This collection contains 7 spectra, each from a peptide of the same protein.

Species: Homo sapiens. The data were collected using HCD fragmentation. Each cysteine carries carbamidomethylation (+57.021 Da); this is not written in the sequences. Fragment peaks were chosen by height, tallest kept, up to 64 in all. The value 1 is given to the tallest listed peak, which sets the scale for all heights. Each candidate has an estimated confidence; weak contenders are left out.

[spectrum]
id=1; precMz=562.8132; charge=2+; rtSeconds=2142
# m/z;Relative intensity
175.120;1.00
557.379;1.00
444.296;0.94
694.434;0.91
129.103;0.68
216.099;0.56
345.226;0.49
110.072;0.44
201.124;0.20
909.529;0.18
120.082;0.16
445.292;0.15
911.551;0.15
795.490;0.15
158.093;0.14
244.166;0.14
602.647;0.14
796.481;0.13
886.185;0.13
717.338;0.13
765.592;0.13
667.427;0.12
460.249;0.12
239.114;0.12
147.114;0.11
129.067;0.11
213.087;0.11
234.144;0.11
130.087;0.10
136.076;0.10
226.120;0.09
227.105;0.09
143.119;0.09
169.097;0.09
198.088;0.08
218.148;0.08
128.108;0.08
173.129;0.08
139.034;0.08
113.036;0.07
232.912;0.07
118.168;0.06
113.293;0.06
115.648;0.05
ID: TNNTHIVAVR 99%
Peak annotations:
imm. H: 110.072
y1-NH3+: 158.093
y1+: 175.120
b2-H2O+: 198.088
b2+: 216.099
int(TH): 239.114
y3+: 345.226
y4+: 444.296
y5+: 557.379
y6+: 694.434
y7+: 795.490
y8+: 909.529

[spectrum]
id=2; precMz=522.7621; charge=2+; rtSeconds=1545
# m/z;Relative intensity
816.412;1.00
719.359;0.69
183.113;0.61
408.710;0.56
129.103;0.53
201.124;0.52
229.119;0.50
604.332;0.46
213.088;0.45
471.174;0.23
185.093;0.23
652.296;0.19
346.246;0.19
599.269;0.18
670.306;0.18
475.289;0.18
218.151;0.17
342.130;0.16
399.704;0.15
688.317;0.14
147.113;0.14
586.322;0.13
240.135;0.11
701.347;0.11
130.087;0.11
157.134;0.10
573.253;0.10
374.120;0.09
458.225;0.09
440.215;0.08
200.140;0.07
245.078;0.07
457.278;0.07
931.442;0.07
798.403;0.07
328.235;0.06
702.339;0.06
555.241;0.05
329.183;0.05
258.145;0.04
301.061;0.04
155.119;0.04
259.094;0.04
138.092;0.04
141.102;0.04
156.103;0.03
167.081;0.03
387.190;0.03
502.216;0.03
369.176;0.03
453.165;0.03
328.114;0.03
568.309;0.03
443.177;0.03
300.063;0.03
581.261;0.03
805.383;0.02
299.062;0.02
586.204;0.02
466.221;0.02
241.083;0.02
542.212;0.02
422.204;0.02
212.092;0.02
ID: IDPDEEKAK 90%
Peak annotations:
y1-H2O+: 129.103
y1-NH3+: 130.087
y1+: 147.113
int(DP-CO): 185.093
y2-H2O+: 200.140
a2+: 201.124
int(DP): 213.088
y2+: 218.151
b2+: 229.119
int(EK-H2O): 240.135
int(EE-H2O): 241.083
int(DE): 245.078
int(EK): 258.145
int(EE): 259.094
int(DPD): 328.114
y3-H2O+: 328.235
int(EKA): 329.183
int(PDE): 342.130
y3+: 346.246
int(EEK-H2O): 369.176
int(DEE): 374.120
int(EEK): 387.190
y7-H2O++: 399.704
y7++: 408.710
y4-H2O+: 457.278
int(EEKA): 458.225
y8++: 466.221
int(PDEE): 471.174
y4+: 475.289
int(DEEK): 502.216
y5-H2O+: 586.322
int(PDEEK): 599.269
y5+: 604.332
int(PDEEKA): 670.306
y6-H2O+: 701.347
y6-NH3+: 702.339
y6+: 719.359
y7-H2O+: 798.403
y7+: 816.412
y8+: 931.442

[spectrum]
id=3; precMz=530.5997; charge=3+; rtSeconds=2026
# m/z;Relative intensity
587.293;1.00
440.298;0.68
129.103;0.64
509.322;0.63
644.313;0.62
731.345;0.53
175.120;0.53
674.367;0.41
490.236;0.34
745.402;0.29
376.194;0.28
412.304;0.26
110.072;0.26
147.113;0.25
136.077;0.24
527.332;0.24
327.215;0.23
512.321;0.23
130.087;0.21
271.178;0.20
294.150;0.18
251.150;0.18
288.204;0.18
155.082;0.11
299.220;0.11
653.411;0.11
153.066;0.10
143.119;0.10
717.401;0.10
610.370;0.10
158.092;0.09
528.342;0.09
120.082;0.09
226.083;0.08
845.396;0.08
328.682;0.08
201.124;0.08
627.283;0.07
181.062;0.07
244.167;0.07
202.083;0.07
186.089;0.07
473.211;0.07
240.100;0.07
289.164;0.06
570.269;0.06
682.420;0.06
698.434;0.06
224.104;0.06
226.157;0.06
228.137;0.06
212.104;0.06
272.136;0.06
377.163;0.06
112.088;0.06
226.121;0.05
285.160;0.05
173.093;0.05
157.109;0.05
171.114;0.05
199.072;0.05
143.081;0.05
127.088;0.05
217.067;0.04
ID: RGILSM(+15.99)ANSGPNSNR 99%
Peak annotations:
imm. R-NH3: 112.088
int(GP-CO): 127.088
int(GI-CO): 143.119
int(GP): 155.082
y1-H2O+: 157.109
y1-NH3+: 158.092
int(GI): 171.114
y1+: 175.120
int(AN): 186.089
int(LS): 201.124
int(NS): 202.083
int(PN): 212.104
y2-NH3+: 272.136
y2+: 289.164
y5++: 294.150
a3+: 299.220
b3+: 327.215
b6-H2O++: 328.682
y3+: 376.194
a4+: 412.304
b4+: 440.298
y4-NH3+: 473.211
y4+: 490.236
b5-H2O+: 509.322
b5+: 527.332
y5-NH3+: 570.269
y5+: 587.293
b6-CH4SO+: 610.370
y6-NH3+: 627.283
y6+: 644.313
b6+: 674.367
y7+: 731.345
b7+: 745.402
y8+: 845.396

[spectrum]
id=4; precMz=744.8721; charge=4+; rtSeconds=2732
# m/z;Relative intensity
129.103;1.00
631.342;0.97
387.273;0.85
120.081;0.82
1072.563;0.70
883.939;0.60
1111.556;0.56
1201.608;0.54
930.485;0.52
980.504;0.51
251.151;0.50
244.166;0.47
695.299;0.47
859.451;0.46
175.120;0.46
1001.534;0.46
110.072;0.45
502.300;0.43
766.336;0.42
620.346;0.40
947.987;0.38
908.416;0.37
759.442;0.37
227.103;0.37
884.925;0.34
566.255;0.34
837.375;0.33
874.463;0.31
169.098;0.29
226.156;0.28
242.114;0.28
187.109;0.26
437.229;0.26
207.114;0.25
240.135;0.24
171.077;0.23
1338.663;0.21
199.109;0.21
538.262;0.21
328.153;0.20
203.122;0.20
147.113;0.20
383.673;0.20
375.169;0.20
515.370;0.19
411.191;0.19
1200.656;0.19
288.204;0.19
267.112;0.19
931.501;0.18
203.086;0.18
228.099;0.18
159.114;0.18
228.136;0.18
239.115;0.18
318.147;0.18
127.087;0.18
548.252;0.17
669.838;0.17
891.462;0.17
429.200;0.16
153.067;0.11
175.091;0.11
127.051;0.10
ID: KVSASFTSTAMVPETTHEAAAIDEDVLR 99%
Peak annotations:
imm. H: 110.072
imm. F: 120.081
int(VS-CO): 159.114
int(VS-H2O): 169.098
int(AM-CO): 175.091
y1+: 175.120
int(VS): 187.109
int(PE-CO): 199.109
int(AM): 203.086
int(PE): 227.103
b5-H2O++: 228.136
int(TH): 239.115
int(HE): 267.112
y2+: 288.204
int(PET): 328.153
y3+: 387.273
int(PETT): 429.200
y4+: 502.300
int(PETTH): 566.255
b6+: 620.346
y5+: 631.342
y12++: 669.838
int(PETTHE): 695.299
y7+: 859.451
y16++: 883.939
b9-H2O+: 891.462
y8+: 930.485
b10+: 980.504
y9+: 1001.534
y10+: 1072.563
b11+: 1111.556
y11+: 1201.608
y12+: 1338.663

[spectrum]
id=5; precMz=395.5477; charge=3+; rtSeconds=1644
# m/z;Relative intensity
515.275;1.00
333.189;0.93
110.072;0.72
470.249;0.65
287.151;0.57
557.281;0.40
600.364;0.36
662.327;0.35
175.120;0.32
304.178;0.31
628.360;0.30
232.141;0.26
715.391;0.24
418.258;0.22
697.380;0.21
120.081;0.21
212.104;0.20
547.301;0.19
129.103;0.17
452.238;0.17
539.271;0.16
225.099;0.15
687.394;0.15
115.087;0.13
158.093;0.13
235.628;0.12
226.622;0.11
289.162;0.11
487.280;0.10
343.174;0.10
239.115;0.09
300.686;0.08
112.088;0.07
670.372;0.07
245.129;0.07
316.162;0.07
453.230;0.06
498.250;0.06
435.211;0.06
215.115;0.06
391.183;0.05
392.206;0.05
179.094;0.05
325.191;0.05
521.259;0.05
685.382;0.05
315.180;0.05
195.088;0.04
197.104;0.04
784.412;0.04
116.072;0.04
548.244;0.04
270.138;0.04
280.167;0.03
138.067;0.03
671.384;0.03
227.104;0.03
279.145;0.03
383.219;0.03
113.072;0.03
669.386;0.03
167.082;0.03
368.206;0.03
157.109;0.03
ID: FRPNLSHTGR 99%
Peak annotations:
imm. H: 110.072
imm. R-NH3: 112.088
imm. F: 120.081
y1-H2O+: 157.109
y1-NH3+: 158.093
y1+: 175.120
int(SH-CO): 197.104
int(PN): 212.104
y2-NH3+: 215.115
int(SH): 225.099
y4-H2O++: 226.622
y2+: 232.141
y4++: 235.628
int(HT): 239.115
y5-H2O++: 270.138
y5++: 279.145
b2-NH3+: 287.151
b2+: 304.178
y3-H2O+: 315.180
y3-NH3+: 316.162
int(PNL): 325.191
y3+: 333.189
int(RPN): 368.206
b3-H2O+: 383.219
y4-H2O+: 452.238
y4+: 470.249
a4+: 487.280
b4-NH3+: 498.250
b4+: 515.275
y5-H2O+: 539.271
y5+: 557.281
a5+: 600.364
b5+: 628.360
y6+: 670.372
a6+: 687.394
b6-H2O+: 697.380
b6+: 715.391
y7+: 784.412

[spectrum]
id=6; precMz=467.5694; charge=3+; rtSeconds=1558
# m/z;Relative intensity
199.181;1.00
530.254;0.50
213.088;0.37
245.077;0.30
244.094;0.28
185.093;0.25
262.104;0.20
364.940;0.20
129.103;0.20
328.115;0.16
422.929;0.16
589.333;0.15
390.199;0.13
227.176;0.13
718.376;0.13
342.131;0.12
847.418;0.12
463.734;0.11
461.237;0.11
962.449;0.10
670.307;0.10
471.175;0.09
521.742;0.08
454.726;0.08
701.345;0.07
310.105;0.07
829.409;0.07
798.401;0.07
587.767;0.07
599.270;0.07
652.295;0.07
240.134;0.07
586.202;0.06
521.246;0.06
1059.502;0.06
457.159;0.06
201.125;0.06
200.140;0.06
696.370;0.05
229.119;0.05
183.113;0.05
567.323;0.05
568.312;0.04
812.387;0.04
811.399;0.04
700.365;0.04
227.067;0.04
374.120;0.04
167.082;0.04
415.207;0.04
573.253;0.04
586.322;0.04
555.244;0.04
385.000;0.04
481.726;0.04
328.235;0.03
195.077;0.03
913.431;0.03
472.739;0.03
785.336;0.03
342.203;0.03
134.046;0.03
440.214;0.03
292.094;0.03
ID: IIDPDEEKAKQD 99%
Peak annotations:
y1+: 134.046
int(DP-CO): 185.093
a2+: 199.181
int(KA): 200.140
int(ID-CO): 201.125
int(DP): 213.088
b2+: 227.176
int(ID): 229.119
y2-H2O+: 244.094
y2-NH3+: 245.077
y2+: 262.104
int(DPD): 328.115
int(KAK): 328.235
int(PDE): 342.131
b3+: 342.203
int(DEE): 374.120
y3+: 390.199
y7-H2O++: 415.207
int(DPDE): 457.159
y4+: 461.237
int(PDEE): 471.175
y8++: 481.726
y9-H2O++: 521.246
y9-NH3++: 521.742
y9++: 530.254
y10++: 587.767
y5+: 589.333
int(PDEEK): 599.270
int(PDEEKA): 670.307
y6-H2O+: 700.365
y6-NH3+: 701.345
y6+: 718.376
y7-H2O+: 829.409
y7+: 847.418
y8+: 962.449
y9+: 1059.502

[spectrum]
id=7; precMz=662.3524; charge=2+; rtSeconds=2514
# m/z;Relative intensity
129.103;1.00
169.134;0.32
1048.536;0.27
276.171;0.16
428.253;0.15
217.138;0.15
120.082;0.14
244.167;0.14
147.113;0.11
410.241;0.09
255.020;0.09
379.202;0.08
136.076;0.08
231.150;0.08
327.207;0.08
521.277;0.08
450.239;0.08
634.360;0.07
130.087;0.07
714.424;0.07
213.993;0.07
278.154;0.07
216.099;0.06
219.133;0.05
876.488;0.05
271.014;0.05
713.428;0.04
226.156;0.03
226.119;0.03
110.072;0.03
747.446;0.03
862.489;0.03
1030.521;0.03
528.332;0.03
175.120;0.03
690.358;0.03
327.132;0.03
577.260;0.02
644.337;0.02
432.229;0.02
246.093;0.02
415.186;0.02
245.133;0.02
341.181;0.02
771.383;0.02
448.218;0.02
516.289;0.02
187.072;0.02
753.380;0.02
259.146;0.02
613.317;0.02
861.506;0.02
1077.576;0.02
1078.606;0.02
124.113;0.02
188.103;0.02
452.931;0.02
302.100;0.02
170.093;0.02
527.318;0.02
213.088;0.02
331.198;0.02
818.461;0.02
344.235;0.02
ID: FKGDEILAATMK 99%
Peak annotations:
imm. F: 120.082
y1-H2O+: 129.103
y1-NH3+: 130.087
y1+: 147.113
b2-NH3+: 259.146
b2+: 276.171
y2+: 278.154
int(GDE): 302.100
y3+: 379.202
int(GDEI): 415.186
y4-H2O+: 432.229
b4+: 448.218
y4+: 450.239
y5+: 521.277
b5+: 577.260
y6+: 634.360
y7+: 747.446
y8+: 876.488
y10-H2O+: 1030.521
y10+: 1048.536

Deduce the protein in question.
RING-type E3 ubiquitin-protein ligase PPIL2 (PPIL2, Q13356).

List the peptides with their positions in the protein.
TNNTHIVAVR (111-120), IIDPDEEKAKQD (181-192), IDPDEEKAK (182-190), FKGDEILAATMK (215-226), KVSASFTSTAMVPETTHEAAAIDEDVLR (245-272), FRPNLSHTGR (354-363), RGILSMANSGPNSNR (363-377).

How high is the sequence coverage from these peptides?
86/520 residues (17%).